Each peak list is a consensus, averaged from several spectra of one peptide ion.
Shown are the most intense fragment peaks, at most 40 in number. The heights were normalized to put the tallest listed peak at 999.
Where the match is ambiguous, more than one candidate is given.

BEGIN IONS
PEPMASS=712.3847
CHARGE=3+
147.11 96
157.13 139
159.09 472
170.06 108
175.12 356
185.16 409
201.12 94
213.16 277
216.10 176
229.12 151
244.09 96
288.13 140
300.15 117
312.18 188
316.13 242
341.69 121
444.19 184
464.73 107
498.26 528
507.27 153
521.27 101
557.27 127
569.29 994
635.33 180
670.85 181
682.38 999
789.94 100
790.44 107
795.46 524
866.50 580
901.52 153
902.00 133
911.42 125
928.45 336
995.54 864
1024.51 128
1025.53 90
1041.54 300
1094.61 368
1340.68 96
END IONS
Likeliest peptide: WEQLKDQIVEALLAWHR (prob. 99%)
Modified residues: none
Formula: C99H151N27O26
Bond coverage: 13 of 16
From protein: Uncharacterized protein YcbJ (ycbJ, P0AB03)
Location: 110-126
Annotated peaks:
* 175.12 = y1
* 312.18 = y2
* 498.26 = y3
* 569.29 = y4
* 682.38 = y5
* 341.69 = y5^2
* 795.46 = y6
* 866.50 = y7
* 995.54 = y8
* 1094.61 = y9
* 789.94 = y13^2
* 316.13 = b2
* 444.19 = b3
* 557.27 = b4
* 928.45 = b7
* 464.73 = b7^2
* 1041.54 = b8
* 521.27 = b8^2
* 635.33 = b10^2
* 1340.68 = b11
* 670.85 = b11^2
* 902.00 = y15-NH3^2
* 911.42 = b7-NH3
* 1024.51 = b8-NH3
* 288.13 = a2
* 185.16 = internal IV-CO
* 201.12 = internal VE-CO
* 213.16 = internal IV
* 216.10 = internal DQ-CO
* 229.12 = internal VE
* 244.09 = internal DQ
* 300.15 = internal VEA
* 159.09 = imm. W
* 790.44 = y13^2 isotope
* 1025.53 = b8-NH3 isotope

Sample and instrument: The sample was prepared from Escherichia coli. Fragmentation: HCD.